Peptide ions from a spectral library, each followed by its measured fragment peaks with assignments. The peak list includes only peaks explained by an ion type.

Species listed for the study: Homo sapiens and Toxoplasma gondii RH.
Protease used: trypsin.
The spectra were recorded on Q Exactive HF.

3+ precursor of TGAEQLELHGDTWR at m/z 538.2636
110.072 (Intensität 0.035) [immonium H]
131.082 (Intensität 0.023) [a(2)]
159.077 (Intensität 0.052) [b(2)]
175.120 (Intensität 0.036) [y(1)]
212.104 (Intensität 0.019) [b(3)-H2O]
215.140 (Intensität 0.035) [internal LE-CO]
225.124 (Intensität 0.026) [internal LE-H2O]
230.113 (Intensität 0.032) [b(3)]
240.098 (Intensität 0.030) [internal EQ-H2O]
243.135 (Intensität 0.015) [internal LE]
251.152 (Intensität 0.020) [internal LH]
258.110 (Intensität 0.058) [internal EQ]
329.146 (Intensität 0.037) [internal AEQ]
353.185 (Intensität 0.040) [internal EQL-H2O]
371.192 (Intensität 0.031) [internal EQL]
386.181 (Intensität 0.164) [y(6) 2+]
442.724 (Intensität 0.045) [y(7) 2+]
462.247 (Intensität 0.208) [y(3)]
481.240 (Intensität 0.026) [b(9)-H2O 2+]
563.788 (Intensität 0.037) [y(9) 2+]
577.269 (Intensität 0.062) [y(4)]
619.302 (Intensität 0.195) [y(10)-NH3 2+]
634.297 (Intensität 0.625) [y(5)]
683.328 (Intensität 0.077) [y(11)-H2O 2+]
771.352 (Intensität 1.000) [y(6)]
884.438 (Intensität 0.555) [y(7)]
962.454 (Intensität 0.098) [b(9)-NH3]
1013.483 (Intensität 0.808) [y(8)]
1126.560 (Intensität 0.398) [y(9)]
How sure: 0.99

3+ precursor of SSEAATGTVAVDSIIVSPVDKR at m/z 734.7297
286.105 (Intensität 0.072) [b(3)-H2O]
303.215 (Intensität 0.133) [y(2)]
304.115 (Intensität 0.035) [b(3)]
375.153 (Intensität 0.036) [b(4)]
448.277 (Intensität 0.037) [y(8)-H2O 2+]
614.365 (Intensität 0.139) [y(5)]
701.396 (Intensität 0.423) [y(6)]
800.465 (Intensität 0.523) [y(7)]
828.468 (Intensität 0.106) [y(16) 2+]
913.548 (Intensität 0.756) [y(8)]
1026.647 (Intensität 0.170) [y(9)]
1071.491 (Intensität 0.034) [b(12)-H2O]
1113.672 (Intensität 0.432) [y(10)]
1228.694 (Intensität 1.000) [y(11)]
1327.772 (Intensität 0.433) [y(12)]
1398.804 (Intensität 0.642) [y(13)]
How sure: 0.99

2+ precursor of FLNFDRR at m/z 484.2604
120.081 (Intensität 0.353) [immonium F]
175.119 (Intensität 0.300) [y(1)]
233.165 (Intensität 0.264) [a(2)]
314.194 (Intensität 0.090) [y(2)-NH3]
331.220 (Intensität 0.173) [y(2)]
354.179 (Intensität 0.244) [y(5) 2+]
410.725 (Intensität 0.138) [y(6) 2+]
475.754 (Intensität 0.096) [p-NH3 2+]
576.291 (Intensität 0.176) [y(4)-NH3]
637.311 (Intensität 0.067) [b(5)]
690.334 (Intensität 1.000) [y(5)-NH3]
707.356 (Intensität 0.140) [y(5)]
803.412 (Intensität 0.465) [y(6)-NH3]
How sure: 0.98

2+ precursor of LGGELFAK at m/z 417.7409
120.081 (Intensität 0.080) [immonium F]
129.103 (Intensität 0.061) [y(1)-H2O]
130.087 (Intensität 0.033) [y(1)-NH3]
143.118 (Intensität 0.037) [a(2)]
147.113 (Intensität 0.063) [y(1)]
171.113 (Intensität 0.030) [b(2)]
218.151 (Intensität 0.058) [y(2)]
244.092 (Intensität 0.054) [internal GGE]
357.180 (Intensität 0.074) [b(4)]
365.219 (Intensität 0.142) [y(3)]
478.302 (Intensität 0.085) [y(4)]
664.363 (Intensität 0.204) [y(6)]
721.390 (Intensität 1.000) [y(7)]
How sure: 0.99